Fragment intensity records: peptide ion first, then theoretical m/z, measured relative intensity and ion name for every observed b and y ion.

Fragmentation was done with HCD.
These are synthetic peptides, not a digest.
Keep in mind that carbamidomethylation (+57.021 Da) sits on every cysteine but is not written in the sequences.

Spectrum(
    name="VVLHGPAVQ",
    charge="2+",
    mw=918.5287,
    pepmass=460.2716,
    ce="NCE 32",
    mz=[147.076, 199.144, 246.145, 312.228, 337.703, 387.237, 414.235, 449.287, 471.256, 506.309, 603.361, 608.315, 674.398, 721.399, 773.467, 820.468],
    i=[9999, 614, 1128, 65, 138, 43, 171, 2029, 395, 2120, 222, 280, 7201, 942, 3164, 344],
    annotation=["y1", "b2", "y2", "b3", "b7 2+", "b8 2+", "y4", "b4", "y5", "b5", "b6", "y6", "b7", "y7", "b8", "y8"]
)

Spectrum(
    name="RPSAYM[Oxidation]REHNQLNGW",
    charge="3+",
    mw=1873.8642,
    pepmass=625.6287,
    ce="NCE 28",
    mz=[205.097, 254.161, 262.119, 376.162, 439.719, 489.246, 504.240, 572.769, 575.294, 617.304, 629.791, 693.820, 731.347, 750.362, 807.384, 835.894, 859.889, 868.406],
    i=[5692, 174, 8193, 2511, 413, 570, 1050, 5237, 201, 371, 4361, 7772, 211, 9226, 9999, 8262, 221, 257],
    annotation=["y1", "b2", "y2", "y3", "b7 2+", "y4", "b8 2+", "b9 2+", "b5", "y5", "b10 2+", "b11 2+", "y6", "b12 2+", "b13 2+", "b14 2+", "y14 2+", "y7"]
)

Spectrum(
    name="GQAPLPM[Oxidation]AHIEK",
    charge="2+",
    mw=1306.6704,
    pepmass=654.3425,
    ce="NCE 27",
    mz=[147.113, 186.087, 257.124, 276.155, 354.177, 389.239, 421.215, 467.261, 477.758, 526.284, 561.802, 581.290, 597.336, 711.349, 744.371, 782.387, 841.424, 919.445, 954.508, 1032.530, 1051.560, 1122.598, 1161.572],
    i=[583, 8090, 4741, 534, 417, 339, 3066, 789, 410, 9999, 6567, 160, 305, 97, 139, 68, 8163, 224, 658, 265, 8769, 1952, 268],
    annotation=["y1", "b2", "b3", "y2", "b4", "y3", "y7 2+", "b5", "y8 2+", "y9 2+", "y10 2+", "b11 2+", "y5", "b7", "y6", "b8", "y7", "b9", "y8", "b10", "y9", "y10", "b11"]
)

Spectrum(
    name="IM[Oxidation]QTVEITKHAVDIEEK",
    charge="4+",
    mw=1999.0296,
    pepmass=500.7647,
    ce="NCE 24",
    mz=[147.113, 203.103, 261.127, 276.155, 389.185, 402.211, 405.198, 423.560, 428.238, 456.583, 470.740, 490.233, 494.926, 504.275, 518.282, 534.788, 537.958, 575.634, 580.644, 585.312, 589.301, 599.318, 618.649, 629.656, 633.309, 634.837, 641.854, 684.371, 706.375, 718.344, 732.377, 741.885, 755.909, 798.427, 803.415, 806.433, 831.428, 940.473],
    i=[2212, 199, 1791, 2411, 407, 468, 702, 771, 2130, 628, 919, 4836, 9999, 384, 1830, 565, 867, 3947, 4296, 4216, 1205, 963, 762, 7602, 4235, 1522, 5693, 499, 8232, 1427, 956, 773, 756, 577, 941, 540, 1356, 562],
    annotation=["y1", "y3 2+", "b2", "y2", "b3", "y7 2+", "y3", "b11 3+", "y11 3+", "b12 3+", "y8 2+", "b4", "b13 3+", "y13 3+", "y4", "y9 2+", "y14 3+", "b15 3+", "y15 3+", "y10 2+", "b5", "b10 2+", "b16 3+", "y16 3+", "y5", "b11 2+", "y11 2+", "b12 2+", "y12 2+", "b6", "y6", "b13 2+", "y13 2+", "b14 2+", "y7", "y14 2+", "b7", "y8"]
)

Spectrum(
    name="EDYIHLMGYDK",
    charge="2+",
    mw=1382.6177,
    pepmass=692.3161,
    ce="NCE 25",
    mz=[147.113, 245.077, 262.140, 408.140, 425.203, 432.208, 482.225, 488.750, 521.224, 570.281, 613.265, 627.795, 658.283, 726.349, 771.367, 863.408, 902.408, 959.429, 976.492, 1122.492, 1139.555, 1237.519, 1254.582],
    i=[2201, 2595, 2236, 5790, 481, 2478, 2968, 1037, 833, 5366, 4018, 1871, 2340, 4992, 2115, 9999, 1147, 513, 2178, 600, 870, 1438, 132],
    annotation=["y1", "b2", "y2", "b3", "y3", "y7 2+", "y4", "y8 2+", "b4", "y9 2+", "y5", "y10 2+", "b5", "y6", "b6", "y7", "b7", "b8", "y8", "b9", "y9", "b10", "y10"]
)